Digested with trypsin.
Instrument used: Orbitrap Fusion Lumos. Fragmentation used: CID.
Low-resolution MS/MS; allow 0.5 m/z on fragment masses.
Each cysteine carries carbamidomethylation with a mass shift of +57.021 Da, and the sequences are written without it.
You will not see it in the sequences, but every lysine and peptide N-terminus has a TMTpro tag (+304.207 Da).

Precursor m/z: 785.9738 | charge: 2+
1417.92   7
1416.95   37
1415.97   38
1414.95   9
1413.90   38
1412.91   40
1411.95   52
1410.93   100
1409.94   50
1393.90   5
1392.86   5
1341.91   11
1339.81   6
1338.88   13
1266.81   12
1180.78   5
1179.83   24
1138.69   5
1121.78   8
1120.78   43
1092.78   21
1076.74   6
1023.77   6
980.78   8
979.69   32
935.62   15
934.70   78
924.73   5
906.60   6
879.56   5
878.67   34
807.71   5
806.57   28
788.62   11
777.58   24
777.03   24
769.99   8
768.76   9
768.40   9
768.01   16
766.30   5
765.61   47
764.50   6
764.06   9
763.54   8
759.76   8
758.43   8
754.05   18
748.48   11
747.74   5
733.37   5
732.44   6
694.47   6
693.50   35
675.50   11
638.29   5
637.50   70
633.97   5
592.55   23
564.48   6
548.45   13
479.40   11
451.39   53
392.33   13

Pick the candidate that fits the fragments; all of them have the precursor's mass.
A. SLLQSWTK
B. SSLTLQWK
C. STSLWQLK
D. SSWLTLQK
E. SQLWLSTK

B fits best. Matched fragment ions of the b and y series: 4 for A, 14 for B, 8 for C, 8 for D and 4 for E.

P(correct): 99%
Assignments: 392.33: b1 | 451.39: y1 or a2 | 479.40: b2 | 564.48: a3 | 592.55: b3 | 637.50: y2 | 675.50: b4-H2O | 693.50: b4 | 694.47: b4 iso1 | 748.48: y3-NH3 | 765.61: y3 | 777.03: parent-H2O 2+ | 788.62: b5-H2O | 806.57: b5 | 807.71: b5 iso1 | 878.67: y4 | 879.56: y4 iso1 | 906.60: a6 | 934.70: b6 | 935.62: b6 iso1 | 979.69: y5 | 980.78: y5 iso1 | 1092.78: y6 | 1120.78: b7 | 1121.78: b7 iso1 | 1179.83: y7 | 1180.78: y7 iso1